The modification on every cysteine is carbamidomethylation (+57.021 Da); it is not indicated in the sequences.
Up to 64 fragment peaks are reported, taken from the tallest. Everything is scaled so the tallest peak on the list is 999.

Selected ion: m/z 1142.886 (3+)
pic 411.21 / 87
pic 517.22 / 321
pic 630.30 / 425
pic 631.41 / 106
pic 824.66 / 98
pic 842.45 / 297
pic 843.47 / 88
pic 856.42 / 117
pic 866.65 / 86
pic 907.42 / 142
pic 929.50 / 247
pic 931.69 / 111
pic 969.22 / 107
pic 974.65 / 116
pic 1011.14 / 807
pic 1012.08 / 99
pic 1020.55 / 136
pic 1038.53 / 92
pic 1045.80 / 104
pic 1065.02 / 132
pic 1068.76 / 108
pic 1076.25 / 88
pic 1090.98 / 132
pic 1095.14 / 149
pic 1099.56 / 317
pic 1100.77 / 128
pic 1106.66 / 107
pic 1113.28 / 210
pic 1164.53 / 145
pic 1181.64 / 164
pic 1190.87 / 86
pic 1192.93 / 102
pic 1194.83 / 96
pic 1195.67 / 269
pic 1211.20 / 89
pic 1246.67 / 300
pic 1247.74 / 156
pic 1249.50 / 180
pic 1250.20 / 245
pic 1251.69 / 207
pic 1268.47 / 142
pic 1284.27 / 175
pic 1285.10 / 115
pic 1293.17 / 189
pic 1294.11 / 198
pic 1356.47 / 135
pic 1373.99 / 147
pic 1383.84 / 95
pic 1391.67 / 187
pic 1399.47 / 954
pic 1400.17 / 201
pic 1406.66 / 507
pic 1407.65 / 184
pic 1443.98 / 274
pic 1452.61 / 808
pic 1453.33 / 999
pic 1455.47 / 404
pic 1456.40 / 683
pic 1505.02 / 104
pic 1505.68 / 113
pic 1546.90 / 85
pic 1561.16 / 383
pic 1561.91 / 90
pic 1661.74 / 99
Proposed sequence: FSCKPGFTIVGPN[+0.9840]SVQCYHFGLSPDLPICK (highly likely)
Elemental formula: C155H232N38O44S3; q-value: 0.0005; From protein: Complement factor H (CFH, P08603); Protein positions: 595-624; Protein's organism: Homo sapiens; Observed mass: 3425.636 Da; Order not fixed by the main ion series: F1-S2, C3-K4, P5-T8, V10-P12, S14-C17, P24-D25, P27-I28, C29-K30
Fragment ions: y4 517.22 | y5 630.30 | y5 13C 631.41 | y7 842.45 | y7 13C 843.47 | b8-H2O 907.42 | y8 929.50 | y17(2+) 1011.14 | b9-H2O 1020.55 | b9 1038.53 | y28(3+) 1065.02 | y18(2+) 1068.76 | b19(2+) 1090.98 | y10 1099.56 | b20(2+) 1164.53 | b21(2+) 1192.93 | y11 1246.67 | y11 13C 1247.74 | b22(2+) 1249.50 | y22(2+) 1251.69 | b23-H2O(2+) 1284.27 | b23(2+) or y23-H2O(2+) 1293.17 | y12 1383.84 | b25(2+) 1399.47 | b13 1406.66 | b13 13C 1407.65 | y26(2+) 1452.61 | b26(2+) 1455.47 | y13 1546.90 | b28(2+) 1561.16

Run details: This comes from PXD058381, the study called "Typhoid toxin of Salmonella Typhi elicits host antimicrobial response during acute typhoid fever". Species of origin: Homo sapiens. Recorded for this sample: material: blood plasma, immunodepleted of 14 abundant proteins. Proteins were subjected to digestion with trypsin. Fragmentation: CID; instrument: LTQ Orbitrap Elite. Fragment masses are of low resolution, good to about 0.5 m/z.